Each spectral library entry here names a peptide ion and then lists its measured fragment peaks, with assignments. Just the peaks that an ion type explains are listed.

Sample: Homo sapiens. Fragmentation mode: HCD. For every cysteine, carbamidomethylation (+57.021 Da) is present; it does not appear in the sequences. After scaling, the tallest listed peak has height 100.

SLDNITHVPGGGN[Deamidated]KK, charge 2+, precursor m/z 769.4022
110.072 2 imm H
129.102 23 y1-H2O
130.086 6 y1-NH3
147.113 13 y1
173.128 21 a2
201.123 13 b2
228.133 2 int(NI)
230.076 7 int(DN)
244.129 6 int(N[Deamidated]K)
257.197 3 y2-H2O
275.208 48 y2
316.150 8 b3
338.182 7 int(THV)
343.162 2 int(LDN)
384.151 31 int(PGGGN[Deamidated])
390.231 4 y3
412.182 3 b4-H2O
430.193 17 b4
504.276 2 y5
512.245 13 int(PGGGN[Deamidated]K)
515.283 8 a5
526.254 4 b5-NH3
543.280 13 b5
561.298 5 y6
611.830 8 y12++
626.316 3 b6-H2O
644.324 7 b6
658.352 100 y7
669.343 6 y13++
753.388 10 a7
757.419 20 y8
760.398 11 p-H2O++
763.376 14 b7-H2O
781.383 27 b7
852.460 12 a8
862.438 6 b8-H2O
863.431 7 b8-NH3
880.451 67 b8
894.479 15 y9
995.526 27 y10
1108.607 2 y11
1246.572 2 b13-NH3
1263.597 18 b13
1391.697 2 b14
How sure: confident

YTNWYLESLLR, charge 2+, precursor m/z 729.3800
102.056 19 imm E
136.076 100 imm Y
158.092 6 y1-NH3
159.092 19 imm W
175.119 59 y1
237.124 20 a2
247.109 7 b2-H2O
265.120 9 b2
288.203 7 y2
488.316 22 y4
617.360 21 y5
893.511 50 y7
1079.579 20 y8
1193.645 6 y9
1194.641 7 y9 isotope
How sure: probable